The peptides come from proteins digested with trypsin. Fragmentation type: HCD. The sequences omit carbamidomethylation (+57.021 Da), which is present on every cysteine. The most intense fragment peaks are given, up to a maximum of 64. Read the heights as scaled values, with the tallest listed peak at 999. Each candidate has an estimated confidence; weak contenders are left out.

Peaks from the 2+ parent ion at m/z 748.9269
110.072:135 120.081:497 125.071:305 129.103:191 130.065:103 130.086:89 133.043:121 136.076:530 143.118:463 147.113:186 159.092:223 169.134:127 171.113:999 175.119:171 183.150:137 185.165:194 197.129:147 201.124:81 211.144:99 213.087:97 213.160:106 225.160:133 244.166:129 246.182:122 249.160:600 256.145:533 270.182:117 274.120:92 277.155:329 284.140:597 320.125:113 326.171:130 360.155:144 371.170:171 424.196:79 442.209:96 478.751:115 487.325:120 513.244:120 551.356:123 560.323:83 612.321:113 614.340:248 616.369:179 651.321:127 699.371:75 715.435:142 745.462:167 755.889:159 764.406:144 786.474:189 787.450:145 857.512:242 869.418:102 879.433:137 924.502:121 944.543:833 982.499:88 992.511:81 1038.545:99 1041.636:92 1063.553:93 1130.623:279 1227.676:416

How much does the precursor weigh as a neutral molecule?
Using (m/z − 1.00728) × 2, the mass is 1495.839 Da.

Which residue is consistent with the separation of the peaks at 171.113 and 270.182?
The two peaks differ by 99.069; this matches valine (V), residue mass 99.068.

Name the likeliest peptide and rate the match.
AVVPWSAAVEQLVK
Confidence: 0.99

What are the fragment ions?
y1-H2O 129.103, y1-NH3 130.086, a2 143.118, y1 147.113, imm. W 159.092, b2 171.113, y2 246.182, b3 270.182, int. PWS 371.170, int. PWSA 442.209, y4 487.325, int. PWSAA 513.244, y11(2+) 614.340, y5 616.369, y6 715.435, b8-H2O 764.406, y7 786.474, y8 857.512, y9 944.543, y10 1130.623, y11 1227.676